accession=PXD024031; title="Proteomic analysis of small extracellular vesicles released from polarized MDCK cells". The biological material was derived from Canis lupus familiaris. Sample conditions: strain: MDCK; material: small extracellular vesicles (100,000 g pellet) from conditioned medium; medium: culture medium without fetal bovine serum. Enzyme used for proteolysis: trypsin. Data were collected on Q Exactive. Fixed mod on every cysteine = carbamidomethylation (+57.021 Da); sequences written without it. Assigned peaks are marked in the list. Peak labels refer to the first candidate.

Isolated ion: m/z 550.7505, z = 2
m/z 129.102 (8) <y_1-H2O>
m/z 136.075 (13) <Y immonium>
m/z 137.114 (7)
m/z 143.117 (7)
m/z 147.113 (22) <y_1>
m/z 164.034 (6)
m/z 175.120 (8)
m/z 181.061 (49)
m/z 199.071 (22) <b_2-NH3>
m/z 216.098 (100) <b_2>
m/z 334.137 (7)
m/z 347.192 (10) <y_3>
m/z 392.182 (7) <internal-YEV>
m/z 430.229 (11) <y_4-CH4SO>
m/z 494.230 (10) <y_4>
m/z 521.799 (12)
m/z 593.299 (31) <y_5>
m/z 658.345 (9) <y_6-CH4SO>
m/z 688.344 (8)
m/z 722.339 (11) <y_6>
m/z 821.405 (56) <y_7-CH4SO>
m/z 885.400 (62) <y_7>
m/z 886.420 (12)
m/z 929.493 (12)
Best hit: SQYEVM(+15.99)AEK
Match confidence: secure, 99%
Chemical formula: C46H73N11O18S | Monoisotopic mass: 1099.4856 Da | Precursor error: +0.8 ppm | Share of listed intensity explained: 75% | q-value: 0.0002 | Protein's organism: Canis lupus